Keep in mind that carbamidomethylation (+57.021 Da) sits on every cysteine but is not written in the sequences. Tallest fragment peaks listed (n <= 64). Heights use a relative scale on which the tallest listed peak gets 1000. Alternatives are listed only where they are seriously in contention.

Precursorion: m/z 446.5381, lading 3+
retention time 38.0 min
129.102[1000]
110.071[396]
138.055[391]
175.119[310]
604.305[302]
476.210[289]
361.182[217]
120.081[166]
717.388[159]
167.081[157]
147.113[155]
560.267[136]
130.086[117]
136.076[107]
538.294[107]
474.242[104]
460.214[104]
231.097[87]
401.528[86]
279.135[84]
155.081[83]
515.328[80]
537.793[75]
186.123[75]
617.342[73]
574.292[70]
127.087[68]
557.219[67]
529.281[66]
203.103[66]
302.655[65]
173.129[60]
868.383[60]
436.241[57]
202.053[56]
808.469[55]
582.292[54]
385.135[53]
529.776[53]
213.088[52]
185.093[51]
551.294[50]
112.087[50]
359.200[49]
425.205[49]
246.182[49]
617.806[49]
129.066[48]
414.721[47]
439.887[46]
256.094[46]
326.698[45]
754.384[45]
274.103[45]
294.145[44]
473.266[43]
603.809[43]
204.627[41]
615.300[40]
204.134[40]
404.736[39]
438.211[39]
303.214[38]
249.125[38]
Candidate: AM(ox)GDTEIKDGER
Reliability: 99%
Mods: oxidation on M2
Formula: C52H88N16O23S
Error: -0.3 ppm
Share of listed intensity explained: 29%
Source protein: Coatomer subunit beta' (Copb2, O55029)
Location: 329-340
Observed mass: 1336.592 Da
Fragment ions:
| m/z | ion |
|---|---|
| 175.119 | y1 |
| 361.182 | y3 |
| 476.210 | y4 |
| 604.305 | y5 |
| 302.655 | y5(2+) |
| 717.388 | y6 |
| 359.200 | y6(2+) |
| 474.242 | y8(2+) |
| 560.267 | y10(2+) |
| 294.145 | y5-NH3(2+) |
| 155.081 | b2-CH4SO |
| 557.219 | b6-CH4SO |
| 425.205 | precursor-CH4SO(3+) |
| 256.094 | internal-GDT-H2O |
| 274.103 | internal-GDT |
| 112.087 | imm(R-NH3) |

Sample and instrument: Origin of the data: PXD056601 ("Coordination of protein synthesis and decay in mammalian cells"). Source species: Mus musculus. Digest: trypsin. Fragment spectra were generated by HCD and measured on Orbitrap Exploris 480.